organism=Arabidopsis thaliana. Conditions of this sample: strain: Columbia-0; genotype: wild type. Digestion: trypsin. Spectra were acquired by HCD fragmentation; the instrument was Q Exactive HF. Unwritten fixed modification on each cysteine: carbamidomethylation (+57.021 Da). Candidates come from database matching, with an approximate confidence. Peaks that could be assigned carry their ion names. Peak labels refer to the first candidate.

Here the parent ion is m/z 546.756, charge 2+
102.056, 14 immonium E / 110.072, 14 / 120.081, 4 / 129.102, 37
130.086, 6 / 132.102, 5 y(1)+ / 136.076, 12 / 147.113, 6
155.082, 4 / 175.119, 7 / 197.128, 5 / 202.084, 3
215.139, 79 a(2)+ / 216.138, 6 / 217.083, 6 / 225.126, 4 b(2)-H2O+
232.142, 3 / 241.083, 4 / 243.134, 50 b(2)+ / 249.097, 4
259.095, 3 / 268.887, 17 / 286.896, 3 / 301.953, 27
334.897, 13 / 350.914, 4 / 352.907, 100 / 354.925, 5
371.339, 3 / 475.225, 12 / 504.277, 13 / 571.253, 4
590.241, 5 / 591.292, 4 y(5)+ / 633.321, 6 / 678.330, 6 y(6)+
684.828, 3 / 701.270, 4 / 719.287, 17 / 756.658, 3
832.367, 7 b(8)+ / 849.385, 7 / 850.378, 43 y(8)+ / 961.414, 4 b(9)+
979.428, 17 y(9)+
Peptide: IEGDSSKDEL
ID confidence: firm, 99%
Mods: none
Formula: C44H73N11O21
Monoisotopic mass: 1091.4982 Da
Bonds covered: 6 of 9
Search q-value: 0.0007
Protein match: Protein disulfide isomerase-like 1-3 (PDIL1-3, Q8VX13)
Position in protein: 570-579
Precursor neutral mass: 1091.497 Da
Order taken from the database: G3-D4, S6-D8